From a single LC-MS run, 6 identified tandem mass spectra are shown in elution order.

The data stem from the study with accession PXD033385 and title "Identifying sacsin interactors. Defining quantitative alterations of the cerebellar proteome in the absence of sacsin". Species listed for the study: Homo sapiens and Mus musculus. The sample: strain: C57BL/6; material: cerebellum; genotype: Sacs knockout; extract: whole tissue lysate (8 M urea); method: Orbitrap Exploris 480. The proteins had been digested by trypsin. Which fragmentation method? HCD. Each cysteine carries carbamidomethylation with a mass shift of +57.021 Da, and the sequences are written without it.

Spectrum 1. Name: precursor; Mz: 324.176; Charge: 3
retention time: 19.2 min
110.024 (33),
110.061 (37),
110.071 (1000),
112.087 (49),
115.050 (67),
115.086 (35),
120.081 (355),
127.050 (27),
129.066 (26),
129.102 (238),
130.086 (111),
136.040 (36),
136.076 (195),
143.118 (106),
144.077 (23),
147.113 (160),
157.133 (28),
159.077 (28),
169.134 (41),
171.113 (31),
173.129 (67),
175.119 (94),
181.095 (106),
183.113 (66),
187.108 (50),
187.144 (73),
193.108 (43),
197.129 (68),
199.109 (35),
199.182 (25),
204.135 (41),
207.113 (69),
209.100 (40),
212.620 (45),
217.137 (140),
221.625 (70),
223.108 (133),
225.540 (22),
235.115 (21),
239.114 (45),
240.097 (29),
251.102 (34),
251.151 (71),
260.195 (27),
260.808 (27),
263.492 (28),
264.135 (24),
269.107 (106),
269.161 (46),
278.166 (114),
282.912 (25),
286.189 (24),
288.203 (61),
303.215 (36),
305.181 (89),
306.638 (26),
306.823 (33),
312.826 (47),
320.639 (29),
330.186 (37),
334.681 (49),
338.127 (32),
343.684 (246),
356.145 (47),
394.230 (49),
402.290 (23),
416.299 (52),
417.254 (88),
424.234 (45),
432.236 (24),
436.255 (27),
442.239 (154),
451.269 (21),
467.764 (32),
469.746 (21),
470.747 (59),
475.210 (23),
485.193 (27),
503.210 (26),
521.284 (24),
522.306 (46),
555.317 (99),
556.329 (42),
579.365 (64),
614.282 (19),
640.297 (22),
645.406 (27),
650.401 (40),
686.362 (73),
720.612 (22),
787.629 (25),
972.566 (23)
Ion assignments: 110.07 [imm(H)]; 129.10 [y1-H2O+]; 130.09 [y1-NH3+]; 144.08 [a2+]; 147.11 [y1+]; 187.11 [y2-NH3+]; 204.14 [y2+]; 212.62 [y4-H2O++]; 221.63 [y4++]; 269.16 [y5-H2O++]; 278.17 [y5++]; 305.18 [y3+]; 334.68 [y6-H2O++]; 343.68 [y6++]; 424.23 [y4-H2O+]; 442.24 [y4+]; 555.32 [y5+]; 686.36 [y6+]
Ranking:
1) NGLMLHTGK [0.99]
Calculated monoisotopic mass: 969.5066 Da
Precursor neutral mass: 969.506 Da
Stretches of unproven order: N1-L3

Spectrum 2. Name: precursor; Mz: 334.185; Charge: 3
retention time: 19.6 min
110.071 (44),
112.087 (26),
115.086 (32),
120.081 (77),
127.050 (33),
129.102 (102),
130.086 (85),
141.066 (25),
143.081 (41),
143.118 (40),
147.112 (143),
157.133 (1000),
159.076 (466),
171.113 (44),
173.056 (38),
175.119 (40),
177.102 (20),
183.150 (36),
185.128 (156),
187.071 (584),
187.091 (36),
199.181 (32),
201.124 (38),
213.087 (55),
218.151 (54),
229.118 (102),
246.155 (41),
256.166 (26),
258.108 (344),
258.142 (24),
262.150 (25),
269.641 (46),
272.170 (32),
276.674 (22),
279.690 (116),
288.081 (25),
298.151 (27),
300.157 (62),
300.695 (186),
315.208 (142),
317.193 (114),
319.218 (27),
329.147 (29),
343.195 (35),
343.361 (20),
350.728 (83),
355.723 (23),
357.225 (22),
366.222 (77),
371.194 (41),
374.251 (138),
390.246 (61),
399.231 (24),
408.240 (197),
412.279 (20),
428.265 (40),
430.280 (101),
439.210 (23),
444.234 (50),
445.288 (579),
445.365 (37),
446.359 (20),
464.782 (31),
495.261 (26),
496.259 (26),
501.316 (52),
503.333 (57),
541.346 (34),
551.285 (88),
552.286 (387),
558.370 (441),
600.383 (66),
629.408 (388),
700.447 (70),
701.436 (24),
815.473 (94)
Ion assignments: 112.09 [imm(R-NH3)]; 129.10 [y1-H2O+]; 130.09 [y1-NH3+]; 143.12 [a2+]; 147.11 [y1+]; 171.11 [b2+]; 258.14 [a3+]; 300.70 [y5++]; 390.25 [y3+]; 444.23 [y8++]; 503.33 [y4+]; 600.38 [y5+]
Ranking:
1) LGDDPLSRK [0.90]
Calculated monoisotopic mass: 999.5349 Da
Taxon: Mus musculus
Precursor neutral mass: 999.533 Da
Stretches of unproven order: S7-R8
Likely also present: AIDAALAARK (3+, m/z 333.87): 185.13 [b2+]; 300.16 [b3+]; 371.19 [b4+]; 374.25 [y3+]; 445.29 [y4+]; 558.37 [y5+]; 629.41 [y6+]; 700.45 [y7+]; 815.47 [y8+]

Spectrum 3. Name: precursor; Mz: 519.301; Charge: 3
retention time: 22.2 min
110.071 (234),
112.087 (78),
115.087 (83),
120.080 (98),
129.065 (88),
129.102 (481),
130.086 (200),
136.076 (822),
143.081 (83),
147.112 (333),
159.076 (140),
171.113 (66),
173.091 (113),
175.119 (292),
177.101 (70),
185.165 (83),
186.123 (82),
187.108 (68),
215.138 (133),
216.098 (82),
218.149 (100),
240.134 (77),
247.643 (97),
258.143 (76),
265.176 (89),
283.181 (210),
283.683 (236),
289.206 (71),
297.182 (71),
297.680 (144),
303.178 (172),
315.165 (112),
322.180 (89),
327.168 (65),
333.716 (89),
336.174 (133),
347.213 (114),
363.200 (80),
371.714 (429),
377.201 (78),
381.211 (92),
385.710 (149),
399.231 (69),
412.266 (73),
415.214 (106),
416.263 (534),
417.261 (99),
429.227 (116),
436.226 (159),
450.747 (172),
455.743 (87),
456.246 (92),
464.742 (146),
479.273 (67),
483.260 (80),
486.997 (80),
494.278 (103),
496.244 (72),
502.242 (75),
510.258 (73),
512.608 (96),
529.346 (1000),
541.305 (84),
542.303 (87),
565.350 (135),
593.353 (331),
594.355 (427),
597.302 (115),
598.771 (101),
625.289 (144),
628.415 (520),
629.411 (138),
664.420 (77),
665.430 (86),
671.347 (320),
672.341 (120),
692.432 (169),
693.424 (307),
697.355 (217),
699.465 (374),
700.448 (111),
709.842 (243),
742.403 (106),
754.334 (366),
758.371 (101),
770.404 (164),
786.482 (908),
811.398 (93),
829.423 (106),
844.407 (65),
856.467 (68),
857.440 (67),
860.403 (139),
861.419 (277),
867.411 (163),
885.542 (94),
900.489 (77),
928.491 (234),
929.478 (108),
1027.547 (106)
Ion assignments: 112.09 [imm(R-NH3)]; 175.12 [y1+]; 240.13 [internal VSA-H2O]; 258.14 [internal VSA]; 265.18 [y4++]; 303.18 [y2+]; 327.17 [b5-H2O++]; 336.17 [b5++]; 377.20 [b6-NH3++]; 385.71 [b6++]; 399.23 [y3-NH3+]; 416.26 [y3+]; 429.23 [b7++]; 455.74 [b8-H2O++]; 456.25 [b8-H2O++ isotope]; 464.74 [b8++]; 529.35 [y4+]; 542.30 [b4+]; 628.42 [y5+]; 671.35 [b5+]; 770.40 [b6+]; 786.48 [y7+]; 857.44 [b7+]; 885.54 [y8+]; 900.49 [a8+]; 928.49 [b8+]; 1027.55 [b9+]
Ranking:
1) RKQEEVSAVIIQR [0.98]
Calculated monoisotopic mass: 1554.8842 Da
Precursor neutral mass: 1554.881 Da
Stretches of unproven order: R1-E4

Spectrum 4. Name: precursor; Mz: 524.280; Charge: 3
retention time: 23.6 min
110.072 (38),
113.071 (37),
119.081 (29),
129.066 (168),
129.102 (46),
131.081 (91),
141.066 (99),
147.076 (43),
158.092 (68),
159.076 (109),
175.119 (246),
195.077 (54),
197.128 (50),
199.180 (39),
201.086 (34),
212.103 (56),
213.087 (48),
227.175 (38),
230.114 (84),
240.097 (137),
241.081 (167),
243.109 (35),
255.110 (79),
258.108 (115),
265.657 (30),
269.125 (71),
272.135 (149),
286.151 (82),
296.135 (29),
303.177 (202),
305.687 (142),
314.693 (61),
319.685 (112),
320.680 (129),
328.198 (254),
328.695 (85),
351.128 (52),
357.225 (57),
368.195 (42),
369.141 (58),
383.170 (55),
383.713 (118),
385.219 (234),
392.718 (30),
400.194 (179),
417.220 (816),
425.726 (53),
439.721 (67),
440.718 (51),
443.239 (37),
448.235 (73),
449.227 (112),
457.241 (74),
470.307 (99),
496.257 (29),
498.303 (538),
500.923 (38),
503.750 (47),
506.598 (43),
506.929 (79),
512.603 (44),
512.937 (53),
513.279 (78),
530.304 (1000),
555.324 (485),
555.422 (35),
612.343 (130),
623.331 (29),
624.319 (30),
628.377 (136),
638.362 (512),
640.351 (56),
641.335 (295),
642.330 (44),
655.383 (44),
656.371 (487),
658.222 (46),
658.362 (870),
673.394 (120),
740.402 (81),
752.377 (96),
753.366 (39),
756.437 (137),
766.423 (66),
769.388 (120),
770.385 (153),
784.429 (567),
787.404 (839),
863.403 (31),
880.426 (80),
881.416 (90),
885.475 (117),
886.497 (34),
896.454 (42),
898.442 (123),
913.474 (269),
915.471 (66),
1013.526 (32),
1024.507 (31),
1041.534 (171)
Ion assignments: 131.08 [internal GT-CO]; 141.07 [internal GT-H2O]; 158.09 [y1-NH3+]; 159.08 [internal GT]; 175.12 [y1+]; 199.18 [internal II-CO]; 212.10 [internal TQ-H2O]; 227.18 [internal II]; 230.11 [internal TQ]; 240.10 [internal QE-H2O]; 243.11 [internal NQ]; 255.11 [b2-NH3+]; 258.11 [internal QE]; 265.66 [y4++]; 272.14 [b2+]; 286.15 [y2-NH3+]; 303.18 [y2+]; 319.69 [b6-H2O++]; 357.23 [a3+]; 368.20 [b3-NH3+]; 383.71 [b7-H2O++]; 385.22 [b3+]; 392.72 [b7++]; 400.19 [y3-NH3+]; 417.22 [y3+]; 448.24 [b8-H2O++]; 449.23 [y7-H2O++]; 457.24 [b8++]; 470.31 [a4+]; 498.30 [b4+]; 513.28 [y4-NH3+]; 530.30 [y4+]; 555.32 [b5+]; 628.38 [a6+]; 638.36 [b6-H2O+]; 641.34 [y5-NH3+]; 656.37 [b6+]; 658.36 [y5+]; 756.44 [a7+]; 766.42 [b7-H2O+]; 769.39 [y6-H2O+]; 770.39 [y6-NH3+]; 784.43 [b7+]; 787.40 [y6+]; 885.48 [a8+]; 896.45 [b8-NH3+]; 898.44 [y7-NH3+]; 913.47 [b8+]; 915.47 [y7+]; 1024.51 [b9-NH3+]; 1041.53 [b9+]
Ranking:
1) DRIIGTQEQLNQR [0.99]
Calculated monoisotopic mass: 1569.8223 Da
Taxon: Mus musculus
Precursor neutral mass: 1569.818 Da
Stretches of unproven order: D1-R2

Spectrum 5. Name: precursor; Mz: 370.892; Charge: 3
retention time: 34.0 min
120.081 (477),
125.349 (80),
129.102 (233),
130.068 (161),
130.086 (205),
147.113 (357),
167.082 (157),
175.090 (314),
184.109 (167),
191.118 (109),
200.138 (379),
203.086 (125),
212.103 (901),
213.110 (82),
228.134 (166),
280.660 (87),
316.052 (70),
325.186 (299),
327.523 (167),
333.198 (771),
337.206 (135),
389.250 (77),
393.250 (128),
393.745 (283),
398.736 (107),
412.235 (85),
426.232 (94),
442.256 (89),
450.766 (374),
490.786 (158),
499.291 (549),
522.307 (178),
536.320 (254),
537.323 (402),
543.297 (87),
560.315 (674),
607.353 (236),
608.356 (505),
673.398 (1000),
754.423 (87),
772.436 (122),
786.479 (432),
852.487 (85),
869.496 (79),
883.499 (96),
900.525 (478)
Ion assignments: 129.10 [y1-H2O+]; 130.07 [y2-NH3++]; 130.09 [y1-NH3+]; 147.11 [y1+]; 184.11 [internal PN-CO]; 200.14 [internal NL-CO]; 212.10 [internal PN]; 228.13 [internal NL]; 280.66 [y5++]; 325.19 [b3+]; 333.20 [y9+++]; 337.21 [y6++]; 393.75 [y7++]; 442.26 [y8-NH3++]; 450.77 [y8++]; 490.79 [y9-NH3++]; 499.29 [y9++]; 543.30 [y5-NH3+]; 560.32 [y5+]; 673.40 [y6+]; 786.48 [y7+]; 883.50 [y8-NH3+]; 900.53 [y8+]
Ranking:
1) LPNLLGRAEK [0.99]
Calculated monoisotopic mass: 1109.6557 Da
Precursor neutral mass: 1109.654 Da
Stretches of unproven order: G6-E9

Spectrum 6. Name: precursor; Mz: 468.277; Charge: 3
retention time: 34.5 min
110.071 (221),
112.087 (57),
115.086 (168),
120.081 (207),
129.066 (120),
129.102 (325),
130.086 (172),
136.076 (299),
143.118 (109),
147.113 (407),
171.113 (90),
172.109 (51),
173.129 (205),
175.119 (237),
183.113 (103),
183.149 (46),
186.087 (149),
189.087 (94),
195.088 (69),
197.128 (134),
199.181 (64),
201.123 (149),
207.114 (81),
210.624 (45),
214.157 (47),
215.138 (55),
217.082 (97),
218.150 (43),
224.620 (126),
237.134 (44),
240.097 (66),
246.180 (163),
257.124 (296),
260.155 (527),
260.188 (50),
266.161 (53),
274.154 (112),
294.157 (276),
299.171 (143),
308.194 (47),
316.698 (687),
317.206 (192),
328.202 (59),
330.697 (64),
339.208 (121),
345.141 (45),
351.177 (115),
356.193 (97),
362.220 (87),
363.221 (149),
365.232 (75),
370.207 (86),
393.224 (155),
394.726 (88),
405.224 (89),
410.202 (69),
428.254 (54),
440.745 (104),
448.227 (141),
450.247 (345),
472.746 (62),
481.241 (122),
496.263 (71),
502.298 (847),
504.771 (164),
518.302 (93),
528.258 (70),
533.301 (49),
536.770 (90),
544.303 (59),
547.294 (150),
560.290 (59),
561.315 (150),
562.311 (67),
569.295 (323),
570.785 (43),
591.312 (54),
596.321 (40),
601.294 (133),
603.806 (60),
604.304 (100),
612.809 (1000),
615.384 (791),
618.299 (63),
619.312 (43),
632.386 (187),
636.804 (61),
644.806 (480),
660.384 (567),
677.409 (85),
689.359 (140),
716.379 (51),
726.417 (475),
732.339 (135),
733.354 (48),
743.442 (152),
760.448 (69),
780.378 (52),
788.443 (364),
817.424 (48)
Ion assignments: 110.07 [imm(H)]; 129.10 [a2+]; 130.09 [y1-NH3+]; 147.11 [y1+]; 246.18 [y2+]; 257.12 [internal GQA]; 266.16 [a3+]; 274.15 [b6++]; 294.16 [b3+]; 299.17 [internal QIG]; 308.19 [y6++]; 330.70 [b7++]; 351.18 [internal GHVG]; 356.19 [internal GQAV]; 365.23 [a4+]; 370.21 [internal IGQA]; 393.22 [b4+]; 394.73 [b8++]; 428.25 [y4-NH3+]; 450.25 [b5+]; 502.30 [y5+]; 547.29 [b6+]; 615.38 [y6+]; 632.39 [a7+]; 660.38 [b7+]; 726.42 [y7-NH3+]; 743.44 [y7+]; 760.45 [a8+]; 788.44 [b8+]
Ranking:
1) VGHVGPLQIGQAVK [0.99]
Calculated monoisotopic mass: 1401.8092 Da
Precursor neutral mass: 1401.809 Da
Stretches of unproven order: V1-H3, G10-A12